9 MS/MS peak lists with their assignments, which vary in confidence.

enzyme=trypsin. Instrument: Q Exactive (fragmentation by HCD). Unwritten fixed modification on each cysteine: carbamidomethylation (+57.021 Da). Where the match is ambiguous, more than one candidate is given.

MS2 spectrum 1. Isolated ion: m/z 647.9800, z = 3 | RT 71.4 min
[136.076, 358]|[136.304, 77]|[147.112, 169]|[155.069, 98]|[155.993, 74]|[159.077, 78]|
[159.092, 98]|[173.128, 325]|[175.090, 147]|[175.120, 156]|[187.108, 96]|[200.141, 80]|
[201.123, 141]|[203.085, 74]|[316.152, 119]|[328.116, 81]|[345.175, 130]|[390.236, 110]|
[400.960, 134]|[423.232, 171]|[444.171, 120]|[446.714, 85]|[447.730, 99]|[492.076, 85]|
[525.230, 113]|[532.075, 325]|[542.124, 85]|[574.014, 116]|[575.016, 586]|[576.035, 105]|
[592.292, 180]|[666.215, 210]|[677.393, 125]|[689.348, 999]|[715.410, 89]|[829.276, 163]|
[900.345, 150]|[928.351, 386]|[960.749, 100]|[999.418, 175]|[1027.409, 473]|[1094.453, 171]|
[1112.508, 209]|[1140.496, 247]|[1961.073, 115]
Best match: MANPDDYVVLIPSDGSVK with a sodium ion in place of a proton (+21.982 Da) (unlocalised)
Confidence in the match: 90%
Fragment assignments: {"y7": 689.348, "b9": 1027.409, "b8": 928.351, "immonium Y": 136.076, "b10": 1140.496, "b6": 666.215, "a10": 1112.508, "y6": 592.292, "a9": 999.418, "y1": 147.112, "b7": 829.276, "a8": 900.345, "a2": 175.090, "y7(2+)": 345.175, "int. PSDGS": 444.171, "y4": 390.236, "y4-NH3(2+)": 187.108, "b2": 203.085}

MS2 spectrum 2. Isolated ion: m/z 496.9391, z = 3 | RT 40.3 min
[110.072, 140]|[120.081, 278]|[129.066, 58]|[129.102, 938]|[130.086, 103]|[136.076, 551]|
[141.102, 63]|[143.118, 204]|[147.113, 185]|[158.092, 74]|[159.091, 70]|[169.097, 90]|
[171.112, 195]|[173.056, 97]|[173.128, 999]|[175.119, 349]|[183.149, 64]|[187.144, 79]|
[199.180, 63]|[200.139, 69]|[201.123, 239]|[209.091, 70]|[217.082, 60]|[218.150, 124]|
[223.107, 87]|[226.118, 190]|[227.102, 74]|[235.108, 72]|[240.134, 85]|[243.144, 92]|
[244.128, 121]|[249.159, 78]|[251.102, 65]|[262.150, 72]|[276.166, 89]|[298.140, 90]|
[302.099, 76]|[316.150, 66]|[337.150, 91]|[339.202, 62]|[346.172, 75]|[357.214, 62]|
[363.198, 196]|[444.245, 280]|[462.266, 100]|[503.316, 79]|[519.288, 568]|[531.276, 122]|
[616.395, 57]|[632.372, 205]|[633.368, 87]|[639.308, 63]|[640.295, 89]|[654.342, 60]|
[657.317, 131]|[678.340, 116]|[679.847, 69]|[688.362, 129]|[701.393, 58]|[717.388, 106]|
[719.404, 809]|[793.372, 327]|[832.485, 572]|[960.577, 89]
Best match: no reliable match

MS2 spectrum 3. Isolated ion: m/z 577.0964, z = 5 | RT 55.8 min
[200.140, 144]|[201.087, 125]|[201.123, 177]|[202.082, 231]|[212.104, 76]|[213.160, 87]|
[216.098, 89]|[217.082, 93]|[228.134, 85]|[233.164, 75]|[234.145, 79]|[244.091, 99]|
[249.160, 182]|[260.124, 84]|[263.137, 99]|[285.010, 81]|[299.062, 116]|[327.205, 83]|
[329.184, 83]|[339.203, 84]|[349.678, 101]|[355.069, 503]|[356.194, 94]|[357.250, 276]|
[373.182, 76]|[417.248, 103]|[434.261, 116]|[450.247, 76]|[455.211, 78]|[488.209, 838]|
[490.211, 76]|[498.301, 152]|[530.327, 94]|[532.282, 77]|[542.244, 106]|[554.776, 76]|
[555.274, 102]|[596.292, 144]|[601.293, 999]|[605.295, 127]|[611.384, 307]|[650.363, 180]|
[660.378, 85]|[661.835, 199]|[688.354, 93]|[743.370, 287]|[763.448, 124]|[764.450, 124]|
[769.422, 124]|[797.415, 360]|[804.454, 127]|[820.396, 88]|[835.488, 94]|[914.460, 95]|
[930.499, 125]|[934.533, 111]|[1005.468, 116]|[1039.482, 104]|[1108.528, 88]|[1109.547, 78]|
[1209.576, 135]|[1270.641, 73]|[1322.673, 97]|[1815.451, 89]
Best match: RTDDLPVVGSQNLYLTGHDEVHSLSK with an M+1 precursor
Confidence in the match: 90%
Intensity explained: 43%
Fragment assignments: {"b5": 601.293, "b4": 488.209, "b7": 797.415, "y13(2+)": 743.370, "y12(2+)": 661.835, "y11-H2O(2+)": 596.292, "y11": 1209.576, "y11(2+)": 605.295, "a7": 769.422, "y4": 434.261, "y10(2+) 13C": 555.274, "b6(2+)": 349.678, "y12": 1322.673, "y8": 914.460, "int. QNL": 356.194, "y10": 1108.528, "y2": 234.145, "y10(2+)": 554.776, "b3": 373.182}

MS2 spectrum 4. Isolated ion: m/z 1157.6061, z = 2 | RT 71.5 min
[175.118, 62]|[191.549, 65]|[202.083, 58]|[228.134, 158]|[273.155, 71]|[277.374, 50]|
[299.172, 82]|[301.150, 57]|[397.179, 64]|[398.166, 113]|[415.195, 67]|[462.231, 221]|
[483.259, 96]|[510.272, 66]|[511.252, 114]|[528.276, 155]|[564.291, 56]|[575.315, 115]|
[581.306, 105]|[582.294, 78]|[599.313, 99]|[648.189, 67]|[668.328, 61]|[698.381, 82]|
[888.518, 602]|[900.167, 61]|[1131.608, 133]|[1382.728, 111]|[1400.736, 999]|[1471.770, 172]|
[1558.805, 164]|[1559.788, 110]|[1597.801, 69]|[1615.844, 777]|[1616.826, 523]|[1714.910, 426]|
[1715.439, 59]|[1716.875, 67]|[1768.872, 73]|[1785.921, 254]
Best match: SGGVNLAVGSAPTAGADSLLIGTER with an M+1 precursor
Confidence in the match: 99%
Intensity explained: 81%
Fragment assignments: {"y14": 1400.736, "y17": 1615.844, "y8": 888.518, "y18": 1714.910, "y19": 1785.921, "y4": 462.231, "y15": 1471.770, "y16": 1558.805, "int. NL": 228.134, "b6": 528.276, "y11": 1131.608, "y5": 575.315, "b6-NH3": 511.252, "b5-NH3": 398.166, "y14-H2O": 1382.728, "b7-H2O": 581.306, "b7": 599.313, "b8": 698.381, "int. NLA": 299.172, "b7-NH3": 582.294, "a4": 273.155, "y17-H2O": 1597.801, "b5": 415.195, "b6-H2O": 510.272, "b5-H2O": 397.179, "y1": 175.118, "b3": 202.083, "b4": 301.150}

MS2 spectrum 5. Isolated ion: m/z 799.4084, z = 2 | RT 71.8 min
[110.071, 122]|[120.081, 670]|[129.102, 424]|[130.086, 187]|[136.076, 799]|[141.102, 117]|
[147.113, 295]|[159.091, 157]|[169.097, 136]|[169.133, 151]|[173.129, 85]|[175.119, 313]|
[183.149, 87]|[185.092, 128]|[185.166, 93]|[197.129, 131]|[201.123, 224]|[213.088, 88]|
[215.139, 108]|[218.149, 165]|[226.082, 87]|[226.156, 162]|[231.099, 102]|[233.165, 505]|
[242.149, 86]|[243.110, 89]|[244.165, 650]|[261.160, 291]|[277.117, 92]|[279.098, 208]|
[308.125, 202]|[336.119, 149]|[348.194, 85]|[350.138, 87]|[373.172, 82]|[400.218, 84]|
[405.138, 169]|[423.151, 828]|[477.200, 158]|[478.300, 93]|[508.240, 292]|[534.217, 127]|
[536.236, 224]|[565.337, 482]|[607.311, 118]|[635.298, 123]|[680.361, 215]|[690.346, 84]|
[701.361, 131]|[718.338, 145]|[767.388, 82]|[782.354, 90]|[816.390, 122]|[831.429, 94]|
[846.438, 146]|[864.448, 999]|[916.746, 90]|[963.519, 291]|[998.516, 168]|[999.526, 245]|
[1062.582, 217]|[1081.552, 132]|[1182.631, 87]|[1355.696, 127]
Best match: SGYDIVVPSN(+0.98)SFLAK
Confidence in the match: 99%
Intensity explained: 67%
Fragment assignments: {"y8": 864.448, "b4": 423.151, "immonium Y": 136.076, "immonium F": 120.081, "int. FL-CO": 233.165, "y5": 565.337, "y1-H2O": 129.102, "y1": 147.113, "a5": 508.240, "int. FL": 261.160, "y9": 963.519, "b5": 536.236, "y2-NH3": 201.123, "y10": 1062.582, "y6": 680.361, "int. YD": 279.098, "b3": 308.125, "y1-NH3": 130.086, "b4-H2O": 405.138, "y2": 218.149, "int. VP-CO": 169.133, "int. GYD": 336.119, "y8-H2O": 846.438, "int. VP": 197.129, "int. PS": 185.092, "int. PSN(+0.98)SF": 534.217, "b6": 635.298, "a6": 607.311, "b8": 831.429, "y4": 478.300, "int. SFL": 348.194, "y7": 767.388}

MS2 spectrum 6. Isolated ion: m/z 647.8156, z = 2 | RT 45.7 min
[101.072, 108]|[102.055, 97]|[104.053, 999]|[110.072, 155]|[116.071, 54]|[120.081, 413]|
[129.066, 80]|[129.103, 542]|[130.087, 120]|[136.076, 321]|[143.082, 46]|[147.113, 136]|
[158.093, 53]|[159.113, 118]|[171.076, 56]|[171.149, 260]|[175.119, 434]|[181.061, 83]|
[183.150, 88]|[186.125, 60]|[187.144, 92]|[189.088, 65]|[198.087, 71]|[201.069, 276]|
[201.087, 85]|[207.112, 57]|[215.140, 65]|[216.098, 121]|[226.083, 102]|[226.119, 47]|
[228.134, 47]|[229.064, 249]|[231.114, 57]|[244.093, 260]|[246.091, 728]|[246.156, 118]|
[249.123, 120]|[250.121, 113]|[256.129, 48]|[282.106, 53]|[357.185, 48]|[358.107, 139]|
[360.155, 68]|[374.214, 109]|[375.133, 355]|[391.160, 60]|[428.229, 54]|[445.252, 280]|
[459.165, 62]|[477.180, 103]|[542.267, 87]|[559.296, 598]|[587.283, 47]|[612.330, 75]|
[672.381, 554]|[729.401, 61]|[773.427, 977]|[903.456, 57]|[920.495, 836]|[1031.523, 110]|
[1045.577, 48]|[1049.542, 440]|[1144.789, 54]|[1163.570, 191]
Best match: none found

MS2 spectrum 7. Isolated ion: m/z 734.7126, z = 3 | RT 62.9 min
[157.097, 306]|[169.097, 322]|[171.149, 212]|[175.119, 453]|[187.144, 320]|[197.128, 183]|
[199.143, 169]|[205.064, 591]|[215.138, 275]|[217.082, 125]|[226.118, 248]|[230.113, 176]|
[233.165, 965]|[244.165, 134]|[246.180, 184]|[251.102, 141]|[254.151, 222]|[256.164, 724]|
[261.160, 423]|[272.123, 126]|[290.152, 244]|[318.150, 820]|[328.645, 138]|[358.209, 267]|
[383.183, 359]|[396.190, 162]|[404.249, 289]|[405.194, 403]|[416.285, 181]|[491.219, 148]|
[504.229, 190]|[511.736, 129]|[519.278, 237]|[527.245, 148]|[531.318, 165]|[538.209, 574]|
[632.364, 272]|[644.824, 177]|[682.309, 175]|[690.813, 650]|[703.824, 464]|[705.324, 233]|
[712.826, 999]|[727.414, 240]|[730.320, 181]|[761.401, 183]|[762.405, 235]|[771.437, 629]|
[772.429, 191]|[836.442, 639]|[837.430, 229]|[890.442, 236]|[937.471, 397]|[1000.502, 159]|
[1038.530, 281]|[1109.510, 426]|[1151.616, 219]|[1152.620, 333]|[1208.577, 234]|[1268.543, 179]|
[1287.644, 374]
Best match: GVVVDTTLEPATQEEIDGTVK with an M+1 precursor
Confidence in the match: 90%
Intensity explained: 17%
Fragment assignments: {"b3": 256.164, "y12": 1287.644, "b2": 157.097, "y4": 404.249, "y6": 632.364, "y5": 519.278, "y8": 890.442, "y7 13C": 762.405, "y2": 246.180, "y7": 761.401, "y9-H2O": 1000.502}

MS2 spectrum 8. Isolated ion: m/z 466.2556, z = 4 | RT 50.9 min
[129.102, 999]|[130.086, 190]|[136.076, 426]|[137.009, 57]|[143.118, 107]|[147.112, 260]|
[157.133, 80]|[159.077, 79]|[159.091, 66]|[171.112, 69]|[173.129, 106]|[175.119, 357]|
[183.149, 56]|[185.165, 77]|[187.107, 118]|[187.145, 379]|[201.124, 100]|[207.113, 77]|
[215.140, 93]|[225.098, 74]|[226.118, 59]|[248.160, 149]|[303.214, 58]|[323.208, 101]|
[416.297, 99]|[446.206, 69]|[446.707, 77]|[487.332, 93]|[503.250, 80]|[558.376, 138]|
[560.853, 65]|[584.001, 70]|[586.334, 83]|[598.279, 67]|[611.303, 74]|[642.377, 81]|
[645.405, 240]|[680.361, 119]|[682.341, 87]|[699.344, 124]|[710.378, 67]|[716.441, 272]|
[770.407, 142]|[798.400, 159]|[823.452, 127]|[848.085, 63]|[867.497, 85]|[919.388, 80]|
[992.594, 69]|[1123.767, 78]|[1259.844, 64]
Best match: LGDVLSHM(+15.99)YLASAALKR with an M+1 precursor
Confidence in the match: 90%
Not ruled out: LGDVLSH(+15.99)MYLASAALKR with an M+1 precursor, probability 5%
Intensity explained: 29%
Fragment assignments (best match): {"immonium Y": 136.076, "y1": 175.119, "y7": 716.441, "y6": 645.405, "y5": 558.376, "a2": 143.118, "y6(2+)": 323.208, "y3": 416.297, "y4": 487.332, "b2": 171.112, "y9": 992.594, "y2": 303.214}

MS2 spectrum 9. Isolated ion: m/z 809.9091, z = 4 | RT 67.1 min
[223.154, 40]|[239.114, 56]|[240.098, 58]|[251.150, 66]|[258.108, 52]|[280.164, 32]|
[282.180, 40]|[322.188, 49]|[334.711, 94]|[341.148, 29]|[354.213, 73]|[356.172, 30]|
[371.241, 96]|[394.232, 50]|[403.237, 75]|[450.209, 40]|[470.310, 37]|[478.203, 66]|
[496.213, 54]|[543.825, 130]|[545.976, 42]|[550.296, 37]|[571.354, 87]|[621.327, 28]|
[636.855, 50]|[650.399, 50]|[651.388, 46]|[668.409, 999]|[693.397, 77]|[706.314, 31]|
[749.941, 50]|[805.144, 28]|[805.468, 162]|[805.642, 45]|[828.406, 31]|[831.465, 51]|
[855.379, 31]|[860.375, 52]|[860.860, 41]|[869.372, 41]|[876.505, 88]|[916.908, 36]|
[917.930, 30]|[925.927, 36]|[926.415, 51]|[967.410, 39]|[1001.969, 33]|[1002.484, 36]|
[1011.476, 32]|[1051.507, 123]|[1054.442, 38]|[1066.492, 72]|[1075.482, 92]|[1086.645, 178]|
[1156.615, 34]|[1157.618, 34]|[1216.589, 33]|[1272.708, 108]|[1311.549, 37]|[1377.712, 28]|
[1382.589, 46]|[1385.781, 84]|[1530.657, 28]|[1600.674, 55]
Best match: EQTHLDDQSQEAFAHLLGEPIAHPTVPVR with an M+1 precursor
Confidence in the match: 99%
Intensity explained: 84%
Fragment assignments: {"y6": 668.409, "y10": 1086.645, "y7": 805.468, "y10(2+)": 543.825, "y12": 1272.708, "y3": 371.241, "y6(2+)": 334.711, "b19(2+)": 1075.482, "y8": 876.505, "y5": 571.354, "y13": 1385.781, "y13(2+)": 693.397, "y7(2+)": 403.237, "y3-NH3": 354.213, "b19-H2O(2+)": 1066.492, "b4-H2O": 478.203, "int. HL": 251.150, "b2-H2O": 240.098, "int. TH": 239.114, "b14": 1600.674, "b4": 496.213, "b15-H2O(2+)": 860.375, "b2": 258.108, "y12(2+)": 636.855, "y7-H2O(2+)": 394.232, "y14(2+)": 749.941, "y6-H2O": 650.399, "int. AHL": 322.188, "b12": 1382.589, "y6-NH3": 651.388, "y15(3+)": 545.976, "b15-NH3(2+)": 860.860, "b15(2+)": 869.372, "int. HL-CO": 223.154, "int. PIA": 282.180, "b8": 967.410, "b9": 1054.442, "y4": 470.310, "b11": 1311.549, "b16-H2O(2+)": 916.908, "b16(2+)": 925.927, "b18-H2O(2+)": 1001.969, "b6-H2O": 706.314, "int. FAH": 356.172, "b3-H2O": 341.148, "parent-H2O(4+)": 805.144}